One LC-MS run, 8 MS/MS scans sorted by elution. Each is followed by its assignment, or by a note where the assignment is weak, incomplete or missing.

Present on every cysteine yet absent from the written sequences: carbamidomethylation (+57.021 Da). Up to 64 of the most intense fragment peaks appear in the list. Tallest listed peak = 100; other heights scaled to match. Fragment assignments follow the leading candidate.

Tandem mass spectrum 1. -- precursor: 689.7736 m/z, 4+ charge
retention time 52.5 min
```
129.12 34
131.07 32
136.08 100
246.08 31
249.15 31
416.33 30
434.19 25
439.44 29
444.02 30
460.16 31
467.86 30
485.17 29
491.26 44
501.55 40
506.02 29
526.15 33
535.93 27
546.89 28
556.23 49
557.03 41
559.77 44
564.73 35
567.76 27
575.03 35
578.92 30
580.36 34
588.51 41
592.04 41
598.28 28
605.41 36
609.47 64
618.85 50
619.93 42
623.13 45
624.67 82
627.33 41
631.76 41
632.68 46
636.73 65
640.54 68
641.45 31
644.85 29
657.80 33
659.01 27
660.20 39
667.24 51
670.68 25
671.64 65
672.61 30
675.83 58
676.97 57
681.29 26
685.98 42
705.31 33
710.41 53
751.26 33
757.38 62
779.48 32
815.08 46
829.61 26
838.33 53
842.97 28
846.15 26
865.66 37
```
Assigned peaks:
mz,ion
710.41,y6
467.86,y8(2+)
618.85,y11(2+)
675.83,y12(2+)
757.38,y13(2+)
815.08,y14(2+)
598.28,y15(3+)
136.08,Y immonium
Proposed sequence: QNSS[+79.9663]KGS[+79.9663]DYDYNNSTHSAEHTPR isolated at M+1
Confidence in the match: very low
Close rivals: QNS[+79.9663]SKGS[+79.9663]DYDYNNSTHSAEHTPR isolated at M+1, very low; QNS[+79.9663]S[+79.9663]KGSDYDYNNSTHSAEHTPR isolated at M+1, very low
The doubt is over which residue is modified.

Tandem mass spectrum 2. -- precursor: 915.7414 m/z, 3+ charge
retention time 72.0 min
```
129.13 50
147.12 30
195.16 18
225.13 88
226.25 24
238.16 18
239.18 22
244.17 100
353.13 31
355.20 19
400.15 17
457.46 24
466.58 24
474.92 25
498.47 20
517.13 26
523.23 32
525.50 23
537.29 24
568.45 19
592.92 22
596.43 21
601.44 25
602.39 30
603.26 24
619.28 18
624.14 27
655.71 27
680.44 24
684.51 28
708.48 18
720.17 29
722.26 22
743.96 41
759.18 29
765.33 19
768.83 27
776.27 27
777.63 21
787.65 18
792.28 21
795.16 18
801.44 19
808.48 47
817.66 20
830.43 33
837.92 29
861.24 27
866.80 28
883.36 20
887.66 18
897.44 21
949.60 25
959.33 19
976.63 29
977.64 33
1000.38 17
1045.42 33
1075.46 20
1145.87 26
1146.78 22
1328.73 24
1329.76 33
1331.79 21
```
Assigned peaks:
mz,ion
147.12,y1
244.17,y2
759.18,y7
959.33,y9
1329.76,y13
225.13,b2
353.13,b3
537.29,b5
949.60,b9
708.48,b13(2+)
801.44,b15(2+)
129.13,y1-H2O
400.15,y4-H3PO4
523.23,y11-H3PO4(2+)
1075.46,b22-H3PO4(2+)
Proposed sequence: HSQLASTSHTTS[+79.9663]PSVSPSISSSSS[+79.9663]PK isolated at M+1
Confidence in the match: very low
Close rivals: HSQLASTSHTTS[+79.9663]PSVS[+79.9663]PSISSSSSPK isolated at M+1, very low; HSQLASTSHTTS[+79.9663]PSVSPSISSSS[+79.9663]SPK isolated at M+1, very low; HSQLASTSHT[+79.9663]TSPSVSPSISSSSS[+79.9663]PK isolated at M+1, very low
The doubt is over which residue is modified.

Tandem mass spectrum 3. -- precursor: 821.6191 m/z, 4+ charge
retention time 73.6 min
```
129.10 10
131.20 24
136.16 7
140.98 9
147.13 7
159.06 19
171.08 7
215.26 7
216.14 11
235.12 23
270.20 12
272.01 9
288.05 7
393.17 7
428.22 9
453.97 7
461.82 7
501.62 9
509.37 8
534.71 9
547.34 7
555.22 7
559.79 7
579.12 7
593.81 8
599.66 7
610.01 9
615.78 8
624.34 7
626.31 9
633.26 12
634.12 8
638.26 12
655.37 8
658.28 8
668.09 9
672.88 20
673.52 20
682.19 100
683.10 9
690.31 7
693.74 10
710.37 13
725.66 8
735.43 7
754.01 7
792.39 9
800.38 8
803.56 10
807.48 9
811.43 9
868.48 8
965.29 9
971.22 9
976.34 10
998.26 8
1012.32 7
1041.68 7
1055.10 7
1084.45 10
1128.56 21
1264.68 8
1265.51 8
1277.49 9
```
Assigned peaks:
mz,ion
147.13,y1
555.22,y5
626.31,y6
1041.68,y10
1128.56,y11
1265.51,y12
633.26,y12(2+)
682.19,y13(2+)
1084.45,y20(2+)
159.06,b2
216.14,b3
129.10,y1-H2O
140.98,b2-H2O
428.22,b5-H2O
792.39,a9
Proposed sequence: SAGTEISSSES[+79.9663]PDKAT[+79.9663]PDPHSNSTIAGHTLK isolated at M+1
Confidence in the match: very low
Close rivals: SAGTEIS[+79.9663]SSESPDKAT[+79.9663]PDPHSNSTIAGHTLK isolated at M+1, very low; SAGTEISS[+79.9663]SESPDKAT[+79.9663]PDPHSNSTIAGHTLK isolated at M+1, very low; SAGTEIS[+79.9663]SSES[+79.9663]PDKATPDPHSNSTIAGHTLK isolated at M+1, very low
The doubt is over which residue is modified.

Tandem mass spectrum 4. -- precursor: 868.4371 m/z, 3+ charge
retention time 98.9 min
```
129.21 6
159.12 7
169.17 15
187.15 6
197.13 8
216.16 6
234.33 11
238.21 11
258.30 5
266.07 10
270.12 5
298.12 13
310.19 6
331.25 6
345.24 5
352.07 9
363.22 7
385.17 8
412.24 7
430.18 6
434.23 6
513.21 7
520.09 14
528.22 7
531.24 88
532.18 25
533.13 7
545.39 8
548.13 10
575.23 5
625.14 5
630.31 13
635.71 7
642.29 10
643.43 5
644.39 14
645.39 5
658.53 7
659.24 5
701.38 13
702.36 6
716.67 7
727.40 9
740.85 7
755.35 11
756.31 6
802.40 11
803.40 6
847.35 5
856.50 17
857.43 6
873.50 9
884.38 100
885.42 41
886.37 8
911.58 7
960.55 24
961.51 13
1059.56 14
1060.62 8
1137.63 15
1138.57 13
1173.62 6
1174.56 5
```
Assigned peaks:
mz,ion
234.33,y2
363.22,y3
434.23,y4
531.24,y5
266.07,y5(2+)
630.31,y6
701.38,y7
802.40,y8
873.50,y9
960.55,y10
1059.56,y11
528.22,b4
642.29,b5
755.35,b6
884.38,b7
216.16,y2-H2O
345.24,y3-H2O
513.21,y5-H2O
727.40,a6
856.50,y9-NH3 or a7
532.18,y5 M+1
643.43,b5 M+1
702.36,y7 M+1
756.31,b6 M+1
803.40,y8 M+1
885.42,b7 M+1
961.51,y10 M+1
1060.62,y11 M+1
Proposed sequence: RNEQNLEPSS[+79.9663]PVLVSATAVPAESK
Confidence in the match: medium
Close rivals: RNEQNLEPS[+79.9663]SPVLVSATAVPAESK, very low
The doubt is over which residue is modified.

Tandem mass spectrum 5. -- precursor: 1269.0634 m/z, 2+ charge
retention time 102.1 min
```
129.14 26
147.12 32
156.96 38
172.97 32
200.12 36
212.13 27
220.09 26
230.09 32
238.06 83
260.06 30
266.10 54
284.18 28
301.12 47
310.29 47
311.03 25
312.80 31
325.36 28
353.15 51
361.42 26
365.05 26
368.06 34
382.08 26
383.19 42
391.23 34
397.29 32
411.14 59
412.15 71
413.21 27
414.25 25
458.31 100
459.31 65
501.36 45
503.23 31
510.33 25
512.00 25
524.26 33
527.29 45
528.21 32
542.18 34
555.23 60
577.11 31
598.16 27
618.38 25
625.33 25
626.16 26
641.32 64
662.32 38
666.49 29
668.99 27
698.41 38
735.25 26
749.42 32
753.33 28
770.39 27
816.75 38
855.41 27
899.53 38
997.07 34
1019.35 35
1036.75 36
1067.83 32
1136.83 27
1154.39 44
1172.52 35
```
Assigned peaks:
mz,ion
147.12,y1
260.06,y2
361.42,y3
458.31,y4
625.33,y5
230.09,b2
301.12,b3
542.18,b5
1019.35,b9
129.14,y1-H2O
527.29,y5-H3PO4
641.32,y6-H3PO4
770.39,y7-H3PO4
899.53,y8-H3PO4
1172.52,y11-H3PO4
212.13,b2-H2O
284.18,b3-NH3
411.14,b4-H2O
412.15,b4-NH3
524.26,b5-H2O
855.41,b8-NH3
413.21,b4-NH3 M+1
Proposed sequence: QTAQLSNEFCSSSVEENS[+79.9663]PTIK isolated at M+1
Confidence in the match: high
Share of listed intensity explained: 37%; Bond coverage: 9 of 21; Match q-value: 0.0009

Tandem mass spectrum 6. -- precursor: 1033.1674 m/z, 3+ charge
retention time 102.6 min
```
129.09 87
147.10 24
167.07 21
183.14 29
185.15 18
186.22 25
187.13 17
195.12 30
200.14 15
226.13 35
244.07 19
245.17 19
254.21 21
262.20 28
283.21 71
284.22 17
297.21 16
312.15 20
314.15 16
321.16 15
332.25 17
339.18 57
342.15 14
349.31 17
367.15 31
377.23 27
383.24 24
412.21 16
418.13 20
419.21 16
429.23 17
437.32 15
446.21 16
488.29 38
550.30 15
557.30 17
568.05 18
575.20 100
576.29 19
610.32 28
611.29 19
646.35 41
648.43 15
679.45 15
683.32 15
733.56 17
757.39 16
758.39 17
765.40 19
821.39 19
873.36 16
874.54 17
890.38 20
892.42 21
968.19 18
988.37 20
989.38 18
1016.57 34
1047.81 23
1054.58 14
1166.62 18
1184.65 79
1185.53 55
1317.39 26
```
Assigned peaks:
mz,ion
147.10,y1
262.20,y2
377.23,y3
575.20,y5
646.35,y6
873.36,y8
988.37,y9
1184.65,y11
968.19,y18(2+)
1016.57,y19(2+)
129.09,y1-H2O
245.17,y2-NH3
557.30,y5-H2O
757.39,y7-NH3
1166.62,y11-H2O
254.21,b3-H3PO4
367.15,b4-H3PO4
733.56,b14-H2O(2+)
1185.53,y11 M+1
Proposed sequence: SS[+79.9663]PISNEAAKPSFSFPGKPVDVQAPTDDK isolated at M+1
Confidence in the match: medium
Close rivals: SSPIS[+79.9663]NEAAKPSFSFPGKPVDVQAPTDDK isolated at M+1, very low; S[+79.9663]SPISNEAAKPSFSFPGKPVDVQAPTDDK isolated at M+1, very low
The doubt is over which residue is modified.

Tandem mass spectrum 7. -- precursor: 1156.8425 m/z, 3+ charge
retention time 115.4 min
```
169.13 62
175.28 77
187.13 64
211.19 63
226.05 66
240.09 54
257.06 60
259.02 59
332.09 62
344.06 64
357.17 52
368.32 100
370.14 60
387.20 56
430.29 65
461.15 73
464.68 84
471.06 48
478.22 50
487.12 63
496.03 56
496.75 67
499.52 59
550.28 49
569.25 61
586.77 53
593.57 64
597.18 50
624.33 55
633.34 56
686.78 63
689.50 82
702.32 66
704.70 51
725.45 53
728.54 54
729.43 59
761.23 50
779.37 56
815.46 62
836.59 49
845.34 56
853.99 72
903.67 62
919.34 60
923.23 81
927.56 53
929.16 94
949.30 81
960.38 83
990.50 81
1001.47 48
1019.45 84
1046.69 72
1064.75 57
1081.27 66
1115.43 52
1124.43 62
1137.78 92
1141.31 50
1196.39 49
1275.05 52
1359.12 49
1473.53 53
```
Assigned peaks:
mz,ion
461.15,y4
689.50,y6
919.34,y8
990.50,y9
1137.78,y10
357.17,b3
845.34,b8
1275.05,b24(2+)
960.38,b9 or b19-H3PO4(2+)
Proposed sequence: KEVSNSTVDADNGAS[+79.9663]DFEAGQQFATELDQGEK isolated at M+1
Confidence in the match: low
Close rivals: KEVSNS[+79.9663]TVDADNGASDFEAGQQFATELDQGEK isolated at M+1, very low; KEVS[+79.9663]NSTVDADNGASDFEAGQQFATELDQGEK isolated at M+1, very low; KEVSNST[+79.9663]VDADNGASDFEAGQQFATELDQGEK isolated at M+1, very low
The doubt is over which residue is modified.

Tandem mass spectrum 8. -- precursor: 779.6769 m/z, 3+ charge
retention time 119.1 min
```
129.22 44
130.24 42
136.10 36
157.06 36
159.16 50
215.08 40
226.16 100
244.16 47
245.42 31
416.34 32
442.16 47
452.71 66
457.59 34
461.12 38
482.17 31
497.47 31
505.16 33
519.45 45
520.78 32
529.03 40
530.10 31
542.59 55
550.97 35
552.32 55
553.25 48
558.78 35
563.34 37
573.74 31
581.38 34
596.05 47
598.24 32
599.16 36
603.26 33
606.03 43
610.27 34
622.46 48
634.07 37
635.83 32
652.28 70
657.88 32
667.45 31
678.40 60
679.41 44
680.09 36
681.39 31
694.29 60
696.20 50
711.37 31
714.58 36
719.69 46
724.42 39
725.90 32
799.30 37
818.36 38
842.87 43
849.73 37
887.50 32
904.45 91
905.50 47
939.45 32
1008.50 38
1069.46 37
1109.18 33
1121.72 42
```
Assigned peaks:
mz,ion
694.29,y5
696.20,b6
1069.46,b9
598.24,b6-H3PO4
129.22,a1
904.45,y7 or y14(2+)
Proposed sequence: RGSDLS[+79.9663]PFEM[+15.9949]ESPLFEENR isolated at M+1
Confidence in the match: medium

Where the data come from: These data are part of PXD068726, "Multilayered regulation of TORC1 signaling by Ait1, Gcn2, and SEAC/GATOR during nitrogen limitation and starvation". The sample originates from Saccharomyces cerevisiae. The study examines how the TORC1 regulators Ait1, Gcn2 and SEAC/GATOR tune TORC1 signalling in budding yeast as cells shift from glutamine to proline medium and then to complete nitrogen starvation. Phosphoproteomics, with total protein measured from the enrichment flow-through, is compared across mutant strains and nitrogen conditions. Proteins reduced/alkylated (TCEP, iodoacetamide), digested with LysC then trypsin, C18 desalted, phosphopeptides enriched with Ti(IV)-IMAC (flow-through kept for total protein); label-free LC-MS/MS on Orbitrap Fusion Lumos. The peptides result from digestion with trypsin. Measurements were performed with Orbitrap Fusion Lumos as the instrument. Fragment m/z values are accurate only to about 0.5.